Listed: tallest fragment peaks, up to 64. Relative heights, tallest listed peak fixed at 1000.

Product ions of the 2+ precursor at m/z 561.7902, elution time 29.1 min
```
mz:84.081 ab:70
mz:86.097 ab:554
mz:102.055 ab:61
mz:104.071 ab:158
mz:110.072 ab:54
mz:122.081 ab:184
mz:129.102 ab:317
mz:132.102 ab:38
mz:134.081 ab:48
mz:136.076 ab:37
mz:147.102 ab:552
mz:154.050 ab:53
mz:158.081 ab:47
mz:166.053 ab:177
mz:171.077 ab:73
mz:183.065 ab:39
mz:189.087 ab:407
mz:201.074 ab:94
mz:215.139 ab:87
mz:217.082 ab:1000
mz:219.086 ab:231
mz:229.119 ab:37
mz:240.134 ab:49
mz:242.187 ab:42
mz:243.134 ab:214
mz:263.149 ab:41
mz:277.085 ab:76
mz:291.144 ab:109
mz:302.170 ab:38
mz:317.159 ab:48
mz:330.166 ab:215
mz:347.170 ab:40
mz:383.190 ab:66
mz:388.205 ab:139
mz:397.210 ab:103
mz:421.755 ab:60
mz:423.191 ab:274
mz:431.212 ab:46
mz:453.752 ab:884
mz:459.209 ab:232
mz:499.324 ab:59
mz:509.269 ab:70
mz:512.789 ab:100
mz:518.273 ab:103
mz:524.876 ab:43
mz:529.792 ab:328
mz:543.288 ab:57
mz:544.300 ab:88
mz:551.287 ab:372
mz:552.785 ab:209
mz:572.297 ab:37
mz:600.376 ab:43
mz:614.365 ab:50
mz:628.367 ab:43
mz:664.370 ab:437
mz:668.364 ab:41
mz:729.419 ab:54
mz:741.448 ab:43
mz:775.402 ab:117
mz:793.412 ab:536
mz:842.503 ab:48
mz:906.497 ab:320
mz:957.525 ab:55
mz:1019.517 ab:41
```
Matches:
1) SELEIKKEM[Oxidation], 0.75
Ions assigned:
| m/z | ion |
|---|---|
| 84.081 | Imm-K-NH3 |
| 86.097 | Imm-L/I |
| 102.055 | Imm-E |
| 166.053 | y(1) |
| 189.087 | a(2) |
| 215.139 | int. EL-CO |
| 217.082 | b(2) |
| 242.187 | int. IK |
| 243.134 | int. EL |
| 277.085 | y(2)-H2O |
| 302.170 | a(3) |
| 330.166 | b(3) |
| 388.205 | y(6)-H2O^2+ |
| 397.210 | y(6)^2+ |
| 421.755 | y(7)-CH4SO^2+ |
| 423.191 | y(3) |
| 431.212 | a(4) |
| 453.752 | y(7)^2+ |
| 459.209 | b(4) |
| 499.324 | int. EIKK |
| 509.269 | y(8)-H2O^2+ |
| 518.273 | y(8)^2+ |
| 529.792 | p-CH4SO^2+ |
| 544.300 | a(5) |
| 551.287 | y(4) |
| 552.785 | p-H2O^2+ |
| 572.297 | b(5) |
| 600.376 | y(5)-CH4SO |
| 664.370 | y(5) |
| 729.419 | y(6)-CH4SO |
| 775.402 | y(6)-H2O |
| 793.412 | y(6) |
| 842.503 | y(7)-CH4SO |
| 906.497 | y(7) |
| 957.525 | b(8) |

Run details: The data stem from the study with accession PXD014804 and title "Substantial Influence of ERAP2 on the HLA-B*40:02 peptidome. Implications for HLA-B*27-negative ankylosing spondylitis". This sample is of Homo sapiens origin. Sample details: strain: HMy2.C1R transfected with HLA-B*40:02; material: B lymphoblastoid cells; extract: HLA class I-bound peptides (W6/32 immunoaffinity, acid elution). A protease was not used on the sample before the peptides were measured. Instrument and fragmentation method: Q Exactive, HCD.